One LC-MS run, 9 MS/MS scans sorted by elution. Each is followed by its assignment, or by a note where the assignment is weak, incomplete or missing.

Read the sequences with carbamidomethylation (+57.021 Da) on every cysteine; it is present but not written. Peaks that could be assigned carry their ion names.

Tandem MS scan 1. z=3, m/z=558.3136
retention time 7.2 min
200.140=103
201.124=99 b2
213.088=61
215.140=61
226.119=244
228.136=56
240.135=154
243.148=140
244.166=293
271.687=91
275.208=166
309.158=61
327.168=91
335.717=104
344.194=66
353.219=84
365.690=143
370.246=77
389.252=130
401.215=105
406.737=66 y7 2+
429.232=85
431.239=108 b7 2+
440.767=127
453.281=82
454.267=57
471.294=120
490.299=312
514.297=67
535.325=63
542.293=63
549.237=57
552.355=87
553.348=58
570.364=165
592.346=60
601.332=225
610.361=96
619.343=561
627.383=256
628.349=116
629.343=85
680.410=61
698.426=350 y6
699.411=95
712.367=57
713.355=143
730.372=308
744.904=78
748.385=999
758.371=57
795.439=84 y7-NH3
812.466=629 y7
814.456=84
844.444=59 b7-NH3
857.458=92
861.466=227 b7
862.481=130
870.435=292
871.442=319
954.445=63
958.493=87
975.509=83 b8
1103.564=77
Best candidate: SIWKQAFNPPPFLK [tentative]

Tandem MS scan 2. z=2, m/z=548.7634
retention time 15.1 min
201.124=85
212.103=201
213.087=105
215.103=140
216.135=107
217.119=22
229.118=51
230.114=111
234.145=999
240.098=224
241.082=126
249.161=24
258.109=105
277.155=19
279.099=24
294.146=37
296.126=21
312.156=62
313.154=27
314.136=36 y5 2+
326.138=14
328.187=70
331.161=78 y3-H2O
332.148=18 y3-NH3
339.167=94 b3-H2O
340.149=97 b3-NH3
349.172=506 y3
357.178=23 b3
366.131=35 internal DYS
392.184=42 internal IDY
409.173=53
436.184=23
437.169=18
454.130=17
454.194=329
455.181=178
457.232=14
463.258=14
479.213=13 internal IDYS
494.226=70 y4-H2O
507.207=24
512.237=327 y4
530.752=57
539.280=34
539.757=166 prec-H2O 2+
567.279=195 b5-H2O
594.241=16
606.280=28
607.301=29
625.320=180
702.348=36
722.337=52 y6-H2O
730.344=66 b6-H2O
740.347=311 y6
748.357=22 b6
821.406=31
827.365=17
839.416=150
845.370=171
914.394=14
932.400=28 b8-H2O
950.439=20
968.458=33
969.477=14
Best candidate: NIEIDYSDK [tentative]

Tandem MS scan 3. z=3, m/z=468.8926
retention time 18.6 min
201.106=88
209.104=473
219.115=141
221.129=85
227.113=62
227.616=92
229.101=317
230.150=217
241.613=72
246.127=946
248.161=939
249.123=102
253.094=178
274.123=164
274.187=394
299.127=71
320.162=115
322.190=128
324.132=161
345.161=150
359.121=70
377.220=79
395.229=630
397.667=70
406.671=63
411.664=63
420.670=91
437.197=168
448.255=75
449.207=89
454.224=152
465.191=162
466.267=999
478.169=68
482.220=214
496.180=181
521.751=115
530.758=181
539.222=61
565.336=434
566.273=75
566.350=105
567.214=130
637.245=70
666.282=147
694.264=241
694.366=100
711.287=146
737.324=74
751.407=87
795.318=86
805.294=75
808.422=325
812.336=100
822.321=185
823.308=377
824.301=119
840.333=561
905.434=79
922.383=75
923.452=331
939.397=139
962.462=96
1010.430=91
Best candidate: no peptide assigned

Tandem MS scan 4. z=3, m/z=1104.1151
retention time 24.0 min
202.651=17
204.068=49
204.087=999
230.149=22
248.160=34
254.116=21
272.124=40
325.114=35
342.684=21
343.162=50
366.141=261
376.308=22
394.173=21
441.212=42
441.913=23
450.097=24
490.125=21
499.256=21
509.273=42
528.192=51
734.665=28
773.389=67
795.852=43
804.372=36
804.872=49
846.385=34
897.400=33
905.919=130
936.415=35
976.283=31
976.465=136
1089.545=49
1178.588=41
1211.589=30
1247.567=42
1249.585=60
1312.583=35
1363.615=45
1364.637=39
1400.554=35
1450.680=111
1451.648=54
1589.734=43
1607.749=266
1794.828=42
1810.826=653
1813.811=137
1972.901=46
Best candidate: no reliable match

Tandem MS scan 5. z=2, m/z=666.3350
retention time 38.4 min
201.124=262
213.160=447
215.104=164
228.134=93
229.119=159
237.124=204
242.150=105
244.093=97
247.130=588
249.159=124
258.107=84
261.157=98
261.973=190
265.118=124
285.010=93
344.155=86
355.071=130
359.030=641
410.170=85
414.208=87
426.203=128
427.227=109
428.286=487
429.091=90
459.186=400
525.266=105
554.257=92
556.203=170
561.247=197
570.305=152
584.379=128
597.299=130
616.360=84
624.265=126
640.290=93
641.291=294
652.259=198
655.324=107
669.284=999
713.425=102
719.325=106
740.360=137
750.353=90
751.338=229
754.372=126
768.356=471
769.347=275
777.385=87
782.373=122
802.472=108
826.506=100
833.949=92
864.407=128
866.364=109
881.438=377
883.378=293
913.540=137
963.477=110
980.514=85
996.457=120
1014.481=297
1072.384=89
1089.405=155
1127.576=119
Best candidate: unidentified

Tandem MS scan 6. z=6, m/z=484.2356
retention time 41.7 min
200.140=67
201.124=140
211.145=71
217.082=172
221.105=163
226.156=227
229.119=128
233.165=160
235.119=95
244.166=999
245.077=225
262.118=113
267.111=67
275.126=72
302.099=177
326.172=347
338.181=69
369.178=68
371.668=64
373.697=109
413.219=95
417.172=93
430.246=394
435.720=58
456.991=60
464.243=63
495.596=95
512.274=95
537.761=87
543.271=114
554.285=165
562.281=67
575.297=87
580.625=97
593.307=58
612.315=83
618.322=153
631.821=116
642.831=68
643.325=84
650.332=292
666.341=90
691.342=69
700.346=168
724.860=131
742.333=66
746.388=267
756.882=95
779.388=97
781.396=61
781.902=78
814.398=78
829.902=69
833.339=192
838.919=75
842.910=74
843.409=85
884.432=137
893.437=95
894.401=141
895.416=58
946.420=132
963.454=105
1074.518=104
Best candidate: not identified

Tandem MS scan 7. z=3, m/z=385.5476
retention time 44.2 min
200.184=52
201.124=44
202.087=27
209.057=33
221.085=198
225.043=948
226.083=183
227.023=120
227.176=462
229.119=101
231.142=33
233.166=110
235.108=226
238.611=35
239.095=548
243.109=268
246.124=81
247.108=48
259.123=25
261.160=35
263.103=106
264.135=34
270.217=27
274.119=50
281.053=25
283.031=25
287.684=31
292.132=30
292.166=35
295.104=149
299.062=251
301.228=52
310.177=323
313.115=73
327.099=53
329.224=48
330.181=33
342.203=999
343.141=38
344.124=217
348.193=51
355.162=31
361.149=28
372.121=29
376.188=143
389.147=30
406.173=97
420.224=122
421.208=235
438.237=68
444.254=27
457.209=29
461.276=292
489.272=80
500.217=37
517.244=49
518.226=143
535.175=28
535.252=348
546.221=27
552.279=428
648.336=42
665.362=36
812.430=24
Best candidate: unassigned

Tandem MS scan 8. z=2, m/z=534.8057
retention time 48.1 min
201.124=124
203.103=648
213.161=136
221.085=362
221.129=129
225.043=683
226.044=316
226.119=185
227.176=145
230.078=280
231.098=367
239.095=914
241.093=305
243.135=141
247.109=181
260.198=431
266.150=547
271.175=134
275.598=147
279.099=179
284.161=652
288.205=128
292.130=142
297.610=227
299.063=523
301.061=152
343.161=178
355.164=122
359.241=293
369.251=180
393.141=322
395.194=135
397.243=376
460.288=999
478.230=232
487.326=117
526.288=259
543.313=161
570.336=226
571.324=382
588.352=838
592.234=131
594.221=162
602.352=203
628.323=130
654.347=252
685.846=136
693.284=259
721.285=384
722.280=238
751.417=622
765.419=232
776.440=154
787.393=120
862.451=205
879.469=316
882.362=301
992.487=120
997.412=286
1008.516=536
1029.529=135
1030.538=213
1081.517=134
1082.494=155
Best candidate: not identified

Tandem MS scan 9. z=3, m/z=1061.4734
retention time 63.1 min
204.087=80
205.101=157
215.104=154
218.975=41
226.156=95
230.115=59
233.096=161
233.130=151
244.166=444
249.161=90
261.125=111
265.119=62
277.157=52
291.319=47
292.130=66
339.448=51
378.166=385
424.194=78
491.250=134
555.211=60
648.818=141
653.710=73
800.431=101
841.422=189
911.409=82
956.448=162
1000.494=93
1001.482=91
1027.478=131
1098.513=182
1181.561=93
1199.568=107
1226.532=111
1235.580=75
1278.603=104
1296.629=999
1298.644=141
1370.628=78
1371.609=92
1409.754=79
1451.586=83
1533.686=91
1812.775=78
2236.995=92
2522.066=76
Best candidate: no confident match

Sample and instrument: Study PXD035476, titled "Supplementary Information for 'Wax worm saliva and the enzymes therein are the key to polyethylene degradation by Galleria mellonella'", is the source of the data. Source organism: Galleria mellonella. Sample conditions: material: saliva; time: larva; medium: beeswax. Proteolytic enzyme: trypsin. The instrument in this experiment was Q Exactive HF.